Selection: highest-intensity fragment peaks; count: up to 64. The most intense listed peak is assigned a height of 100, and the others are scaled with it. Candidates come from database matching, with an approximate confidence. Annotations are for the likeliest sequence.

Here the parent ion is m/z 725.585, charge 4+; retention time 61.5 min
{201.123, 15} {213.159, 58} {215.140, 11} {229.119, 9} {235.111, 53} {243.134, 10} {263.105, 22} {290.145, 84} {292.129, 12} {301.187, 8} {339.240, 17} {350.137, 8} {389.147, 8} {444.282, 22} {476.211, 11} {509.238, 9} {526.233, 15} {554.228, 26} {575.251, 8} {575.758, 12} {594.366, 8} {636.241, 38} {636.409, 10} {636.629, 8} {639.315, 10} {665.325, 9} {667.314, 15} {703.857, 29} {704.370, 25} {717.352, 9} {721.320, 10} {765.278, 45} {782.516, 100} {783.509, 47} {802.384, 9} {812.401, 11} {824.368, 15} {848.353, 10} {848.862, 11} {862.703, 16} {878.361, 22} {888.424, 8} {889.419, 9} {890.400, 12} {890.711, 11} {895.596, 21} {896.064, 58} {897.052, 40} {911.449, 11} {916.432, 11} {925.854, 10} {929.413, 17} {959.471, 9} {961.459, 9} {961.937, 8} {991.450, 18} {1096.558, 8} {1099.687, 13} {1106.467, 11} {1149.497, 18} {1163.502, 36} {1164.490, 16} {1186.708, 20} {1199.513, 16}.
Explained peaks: y2 +DR 290.15, y4 +AD 476.21, y5 +C[Carbamidomethyl] 636.24, y6 +E 765.28, y7 +L 878.36, y8 +L 991.45, y9 +D 1106.47, y10 +G 1163.50, y15(2+) 925.85, y20(3+) 824.37, y21(3+) +D 862.70, y23(3+) +VT 929.41, b2 +LV 213.16, b15-18(2+) 888.42, p-17(4+) 721.32
Hits:
  LVTDLTK[Acetyl]VHTEC[Carbamidomethyl]C[Carbamidomethyl]HGDLLEC[Carbamidomethyl]ADDR (favoured, 65%)
  [Acetyl]-LVTDLTKVHTEC[Carbamidomethyl]C[Carbamidomethyl]HGDLLEC[Carbamidomethyl]ADDR (outside chance, 10%)
Neutral mass: 2898.311 Da

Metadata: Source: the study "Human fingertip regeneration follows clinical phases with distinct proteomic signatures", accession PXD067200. Species sampled: Homo sapiens. The sample: material: wound fluid; clinical group: fingertip amputation wound; treatment: silicone finger cap. Peptides were generated by digestion with trypsin. What were the spectra measured on? Q Exactive HF.